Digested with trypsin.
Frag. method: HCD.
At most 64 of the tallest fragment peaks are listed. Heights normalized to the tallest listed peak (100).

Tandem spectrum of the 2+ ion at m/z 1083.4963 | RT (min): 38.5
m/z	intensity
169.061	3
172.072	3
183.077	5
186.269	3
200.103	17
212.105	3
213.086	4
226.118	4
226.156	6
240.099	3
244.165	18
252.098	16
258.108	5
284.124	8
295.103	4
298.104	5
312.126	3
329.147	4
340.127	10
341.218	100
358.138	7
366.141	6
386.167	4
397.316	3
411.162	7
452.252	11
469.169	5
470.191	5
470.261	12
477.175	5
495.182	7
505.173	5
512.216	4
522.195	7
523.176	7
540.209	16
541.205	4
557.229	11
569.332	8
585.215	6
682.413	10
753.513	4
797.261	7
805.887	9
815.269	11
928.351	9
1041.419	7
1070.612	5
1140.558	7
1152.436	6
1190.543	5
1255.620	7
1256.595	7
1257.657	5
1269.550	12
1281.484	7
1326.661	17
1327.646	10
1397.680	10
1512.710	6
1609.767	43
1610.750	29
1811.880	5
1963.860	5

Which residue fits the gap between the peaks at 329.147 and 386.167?
The residue mass of glycine (G) is 57.021, which matches the gap of 57.020.

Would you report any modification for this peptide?
No modification to report.

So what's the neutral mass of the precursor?
(m/z − 1.00728) × 2 = 2164.978 Da.

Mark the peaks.
y3 = 341.22, y15 = 1609.77, y2 = 244.17, y12 = 1326.66, b2 = 200.10, b6-17 = 540.21, y4 = 470.26, y4-18 = 452.25, b6 = 557.23, y13 = 1397.68, y6 = 682.41, PDA internal = 284.12, y5 = 569.33, EGGN internal = 358.14, y11 = 1255.62, PDAADD internal = 585.22, y2-18 = 226.16, y14 = 1512.71, b2-17 = 183.08, QE internal = 258.11, PDAAD internal = 470.19, b3 = 329.15, PD internal = 213.09, b4 = 386.17, QE-18 internal = 240.10, GN internal = 172.07, NP internal = 212.11

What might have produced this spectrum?
AQEGGNPDAADDDDIIVEPPK - almost certain

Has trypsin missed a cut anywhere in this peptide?
Missed sites: 0.

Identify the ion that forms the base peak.
The peak at m/z 341.218 is assigned to y3, which represents the last 3 residues (PPK), charge 1+.